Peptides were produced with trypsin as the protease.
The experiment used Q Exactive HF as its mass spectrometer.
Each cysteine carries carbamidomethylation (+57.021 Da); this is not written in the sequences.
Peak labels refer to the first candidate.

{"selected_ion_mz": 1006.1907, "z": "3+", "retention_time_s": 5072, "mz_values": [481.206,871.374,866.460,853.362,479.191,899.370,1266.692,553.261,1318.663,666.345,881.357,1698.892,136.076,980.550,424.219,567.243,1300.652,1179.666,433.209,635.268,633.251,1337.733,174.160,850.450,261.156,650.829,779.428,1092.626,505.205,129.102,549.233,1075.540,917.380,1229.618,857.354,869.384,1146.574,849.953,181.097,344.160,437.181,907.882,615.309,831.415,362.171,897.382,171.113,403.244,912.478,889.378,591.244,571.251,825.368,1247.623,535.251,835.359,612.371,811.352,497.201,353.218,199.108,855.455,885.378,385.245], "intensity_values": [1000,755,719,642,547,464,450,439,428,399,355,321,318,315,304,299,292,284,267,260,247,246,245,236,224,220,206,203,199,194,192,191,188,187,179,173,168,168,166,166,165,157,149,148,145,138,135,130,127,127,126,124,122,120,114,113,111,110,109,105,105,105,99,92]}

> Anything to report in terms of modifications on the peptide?
No, nothing to report.

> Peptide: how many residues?
28 amino acid residues.

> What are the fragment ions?
y_1-H2O+ 129.102 | imm. Y 136.076 | b_2+ 171.113 | int. PT-H2O 181.097 | int. PT 199.108 | y_2+ 261.156 | int. PTY-H2O 344.160 | b_4-H2O+ 353.218 | int. PTY 362.171 | int. ASLL 385.245 | y_3+ 424.219 | int. APTY 433.209 | y_4-H2O+ 535.251 | y_4+ 553.261 | b_6+ 612.371 | y_5+ 666.345 | y_6+ 779.428 | y_15++ 849.953 | y_15++ 13C 850.450 | b_8+ 855.455 | y_7+ 866.460 | b_9+ 912.478 | b_10+ 1075.540 | y_9+ 1092.626 | b_11+ 1146.574 | y_10+ 1179.666 | b_12-H2O+ 1229.618 | b_12+ 1247.623 | y_11+ 1266.692 | b_13-H2O+ 1300.652 | b_13+ 1318.663 | y_12+ 1337.733 | y_15+ 1698.892

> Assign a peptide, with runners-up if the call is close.
VASLLQQDGYATAPTYASSLISIIEYNK (firm)

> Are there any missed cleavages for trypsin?
Zero missed sites.

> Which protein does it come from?
Cell wall hydrolase (NAB2_3456, A0AAW3RB42, Lactiplantibacillus plantarum), residues 357 to 384 (other genes whose proteins hold it: 3).